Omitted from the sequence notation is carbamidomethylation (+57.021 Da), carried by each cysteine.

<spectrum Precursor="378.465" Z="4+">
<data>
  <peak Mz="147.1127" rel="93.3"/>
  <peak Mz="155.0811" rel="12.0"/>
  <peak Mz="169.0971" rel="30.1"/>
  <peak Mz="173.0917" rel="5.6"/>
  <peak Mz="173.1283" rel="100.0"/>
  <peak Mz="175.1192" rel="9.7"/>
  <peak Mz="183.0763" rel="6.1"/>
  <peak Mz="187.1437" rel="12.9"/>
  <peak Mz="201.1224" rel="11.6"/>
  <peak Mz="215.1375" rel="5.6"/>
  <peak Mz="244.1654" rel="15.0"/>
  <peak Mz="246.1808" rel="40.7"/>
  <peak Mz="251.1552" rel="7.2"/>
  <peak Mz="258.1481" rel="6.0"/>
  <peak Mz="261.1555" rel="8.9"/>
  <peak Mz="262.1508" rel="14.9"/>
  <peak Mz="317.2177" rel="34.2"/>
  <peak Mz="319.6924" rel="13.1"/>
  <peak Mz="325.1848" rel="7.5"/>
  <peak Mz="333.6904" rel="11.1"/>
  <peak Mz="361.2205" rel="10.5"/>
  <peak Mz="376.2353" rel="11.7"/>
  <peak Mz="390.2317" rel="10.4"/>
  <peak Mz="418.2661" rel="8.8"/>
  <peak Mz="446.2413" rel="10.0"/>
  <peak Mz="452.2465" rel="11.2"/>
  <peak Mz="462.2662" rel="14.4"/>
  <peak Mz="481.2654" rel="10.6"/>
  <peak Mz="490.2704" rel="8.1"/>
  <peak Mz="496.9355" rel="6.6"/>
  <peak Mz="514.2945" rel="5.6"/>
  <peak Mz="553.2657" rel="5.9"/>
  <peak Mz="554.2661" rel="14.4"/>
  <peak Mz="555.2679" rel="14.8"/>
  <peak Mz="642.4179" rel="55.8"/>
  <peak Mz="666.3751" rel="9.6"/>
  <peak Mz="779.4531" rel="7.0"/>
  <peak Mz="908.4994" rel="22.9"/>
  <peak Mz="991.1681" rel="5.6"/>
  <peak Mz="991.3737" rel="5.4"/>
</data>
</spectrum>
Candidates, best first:
#1 KWHTLIEANTAVK (prob. 0.99)
PTMs: none
Molecular formula: C69H111N19O19
Theoretical neutral mass: 1509.8304 Da
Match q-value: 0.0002
Source protein: Small ribosomal subunit protein eS1 (rps-3A, P48154)
Protein's organism: Caenorhabditis elegans
Fragment matches: 147.1127: y1, 246.1808: y2, 317.2177: y3, 418.2661: y4, 666.3751: b5, 333.6904: b5^2, 779.4531: b6, 390.2317: b6^2, 908.4994: b7, 490.2704: b8^2, 201.1224: y4-NH3^2, 514.2945: y5-H2O, 258.1481: y5-NH3^2, 446.2413: b7-NH3^2, 481.2654: b8-H2O^2, 155.0811: int. TA-H2O, 173.0917: int. TA, 187.1437: int. TL-CO, 215.1375: int. TL

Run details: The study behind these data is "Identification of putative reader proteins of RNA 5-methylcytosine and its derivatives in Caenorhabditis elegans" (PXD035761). The sample was obtained from Caenorhabditis elegans. Conditions of this sample: material: whole worm lysate, RNA bait pulldown; time: gravid adult; medium: NGM plates with E. coli HB101. For digestion, trypsin was used. The experiment used Q Exactive as its mass spectrometer. Processing: isotope clusters collapsed and converted to charge 1; other peaks left as measured.